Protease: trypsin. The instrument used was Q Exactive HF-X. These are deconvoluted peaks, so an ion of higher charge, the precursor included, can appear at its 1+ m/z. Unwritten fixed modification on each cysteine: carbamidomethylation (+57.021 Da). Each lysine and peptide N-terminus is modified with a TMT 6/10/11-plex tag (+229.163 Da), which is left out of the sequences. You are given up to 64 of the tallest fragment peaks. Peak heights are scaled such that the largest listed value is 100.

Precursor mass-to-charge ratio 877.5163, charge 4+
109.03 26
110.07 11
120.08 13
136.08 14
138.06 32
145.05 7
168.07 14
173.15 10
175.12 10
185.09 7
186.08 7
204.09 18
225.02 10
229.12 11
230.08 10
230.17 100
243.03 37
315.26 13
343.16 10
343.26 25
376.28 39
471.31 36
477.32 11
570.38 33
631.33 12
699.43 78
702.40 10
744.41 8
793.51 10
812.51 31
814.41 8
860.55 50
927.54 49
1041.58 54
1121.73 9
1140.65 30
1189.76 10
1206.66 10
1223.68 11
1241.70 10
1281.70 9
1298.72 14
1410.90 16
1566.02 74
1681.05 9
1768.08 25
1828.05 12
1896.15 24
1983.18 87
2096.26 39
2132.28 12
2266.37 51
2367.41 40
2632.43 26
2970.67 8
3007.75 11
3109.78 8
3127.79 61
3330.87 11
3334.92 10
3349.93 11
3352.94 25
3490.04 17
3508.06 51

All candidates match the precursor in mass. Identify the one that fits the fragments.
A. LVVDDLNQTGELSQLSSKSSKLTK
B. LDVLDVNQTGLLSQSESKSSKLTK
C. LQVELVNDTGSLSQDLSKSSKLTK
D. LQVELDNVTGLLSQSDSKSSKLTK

D: LQVELDNVTGLLSQSDSKSSKLTK.

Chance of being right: 99%
Explained peaks: 230.17 -> cleaved tag, 1983.18 -> y12, 699.43 -> b4, 1566.02 -> y8, 1041.58 -> b7, 2266.37 -> y15, 927.54 -> b6, 2367.41 -> y16, 2096.26 -> y13, 376.28 -> y1, 471.31 -> b2, 570.38 -> b3, 812.51 -> b5, 1140.65 -> b8, 343.26 -> b1, 1768.08 -> y10, 1896.15 -> y11, 1298.72 -> b10, 315.26 -> a1, 229.12 -> int. VE, 1223.68 -> b9-H2O, 477.32 -> y2, 230.08 -> int. DN, 343.16 -> int. LDN, 1241.70 -> b9, 1681.05 -> y9, 1281.70 -> b10-NH3, 1121.73 -> y6